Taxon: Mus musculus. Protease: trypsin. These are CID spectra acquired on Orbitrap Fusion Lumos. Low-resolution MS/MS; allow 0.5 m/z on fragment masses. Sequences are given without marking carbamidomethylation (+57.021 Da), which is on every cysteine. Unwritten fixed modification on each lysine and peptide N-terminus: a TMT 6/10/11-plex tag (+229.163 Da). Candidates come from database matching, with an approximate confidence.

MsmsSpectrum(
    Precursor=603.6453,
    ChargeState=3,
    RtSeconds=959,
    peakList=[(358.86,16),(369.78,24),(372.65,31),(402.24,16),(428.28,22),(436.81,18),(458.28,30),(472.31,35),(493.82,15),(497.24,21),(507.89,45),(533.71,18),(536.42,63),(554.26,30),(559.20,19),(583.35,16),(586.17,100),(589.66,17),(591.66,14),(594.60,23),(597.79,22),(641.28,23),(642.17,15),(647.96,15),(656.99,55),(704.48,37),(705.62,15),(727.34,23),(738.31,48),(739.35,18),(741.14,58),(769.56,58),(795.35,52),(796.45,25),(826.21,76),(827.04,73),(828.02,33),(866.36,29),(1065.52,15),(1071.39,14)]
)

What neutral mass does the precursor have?
It comes to 1807.914 Da, via (m/z − 1.00728) × 3.

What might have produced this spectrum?
GDRGEAGAAGPSGPAGPR (high)

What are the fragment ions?
| m/z | ion |
|---|---|
| 369.78 | y8^2+ |
| 372.65 | b5^2+ |
| 402.24 | b2 |
| 436.81 | b7^2+ |
| 472.31 | b8^2+ |
| 497.24 | y5 |
| 507.89 | b9^2+ |
| 533.71 | y13^2+ |
| 536.42 | b10^2+ |
| 554.26 | y6 |
| 641.28 | y7 |
| 647.96 | b13-18^2+ |
| 656.99 | b13^2+ |
| 704.48 | y16^2+ |
| 727.34 | b5-17 |
| 738.31 | y8 |
| 739.35 | y8 M+1 |
| 741.14 | b15^2+ |
| 769.56 | b16^2+ |
| 795.35 | y9 |
| 796.45 | y9 M+1 |
| 866.36 | y10 |
| 1065.52 | y13 |
| 1071.39 | b10 |

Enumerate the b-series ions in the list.
b2, b5, b7, b8, b9, b10, b13, b15 and b16.